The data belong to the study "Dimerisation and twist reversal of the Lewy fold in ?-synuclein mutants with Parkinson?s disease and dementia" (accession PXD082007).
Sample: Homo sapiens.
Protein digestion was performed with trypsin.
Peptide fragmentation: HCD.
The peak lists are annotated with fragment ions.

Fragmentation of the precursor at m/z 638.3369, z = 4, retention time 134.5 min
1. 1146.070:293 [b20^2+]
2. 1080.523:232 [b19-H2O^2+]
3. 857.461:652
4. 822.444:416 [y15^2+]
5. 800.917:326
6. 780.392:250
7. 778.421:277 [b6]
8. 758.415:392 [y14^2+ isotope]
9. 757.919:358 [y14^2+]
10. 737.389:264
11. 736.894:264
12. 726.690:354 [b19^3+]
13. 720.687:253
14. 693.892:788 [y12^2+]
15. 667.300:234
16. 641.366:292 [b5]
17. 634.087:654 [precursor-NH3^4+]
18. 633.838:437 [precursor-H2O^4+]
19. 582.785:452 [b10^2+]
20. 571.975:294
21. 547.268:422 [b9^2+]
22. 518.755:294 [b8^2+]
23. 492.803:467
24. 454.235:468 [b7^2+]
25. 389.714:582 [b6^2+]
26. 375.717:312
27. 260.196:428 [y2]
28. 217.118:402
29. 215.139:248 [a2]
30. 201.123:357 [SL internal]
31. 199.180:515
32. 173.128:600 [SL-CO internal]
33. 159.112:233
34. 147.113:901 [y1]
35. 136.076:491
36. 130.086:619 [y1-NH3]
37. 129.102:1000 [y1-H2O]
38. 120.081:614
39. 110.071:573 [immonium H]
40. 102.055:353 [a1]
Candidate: EIRLEHEEGAPC[+57.0215]TAIREVSLLK
How sure: 90%
Alternative assignments: none close
Monoisotopic mass: 2549.3272 Da | Error: -3.4 ppm | Explained intensity: 68% | Measured neutral mass: 2549.318 Da | Stretches of unproven order: E1-E5, P11-S19